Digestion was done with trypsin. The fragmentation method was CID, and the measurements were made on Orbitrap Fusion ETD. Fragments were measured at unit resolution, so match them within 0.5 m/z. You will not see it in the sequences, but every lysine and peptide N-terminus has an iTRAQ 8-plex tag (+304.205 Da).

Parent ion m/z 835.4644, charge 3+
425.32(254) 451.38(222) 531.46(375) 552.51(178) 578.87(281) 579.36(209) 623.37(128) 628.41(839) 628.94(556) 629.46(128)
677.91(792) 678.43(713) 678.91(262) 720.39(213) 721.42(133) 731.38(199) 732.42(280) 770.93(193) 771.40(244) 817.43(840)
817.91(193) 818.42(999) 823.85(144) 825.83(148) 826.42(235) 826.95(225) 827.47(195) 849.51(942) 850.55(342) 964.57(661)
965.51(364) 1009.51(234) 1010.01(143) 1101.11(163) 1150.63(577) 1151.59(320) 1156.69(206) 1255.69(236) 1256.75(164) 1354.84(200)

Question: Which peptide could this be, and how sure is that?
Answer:
1) IIPGADADVVVWDPEATK	0.99

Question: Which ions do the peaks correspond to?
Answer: y1 (451.38), y2 (552.51), y3 (623.37), y5 (849.51), y5^2 (425.32), y6 (964.57), y7 (1150.63), y12^2 (817.43), b2 (531.46), b9 (1156.69), b9^2 (578.87), b10 (1255.69), b11 (1354.84), b11^2 (677.91), b12^2 (771.40), b3 or b10^2 (628.41), y5 13C (850.55), y6 13C (965.51), y7 13C (1151.59), b10 13C (1256.75)

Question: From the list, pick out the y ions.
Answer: y1, y2, y3, y5, y6, y7 and y12.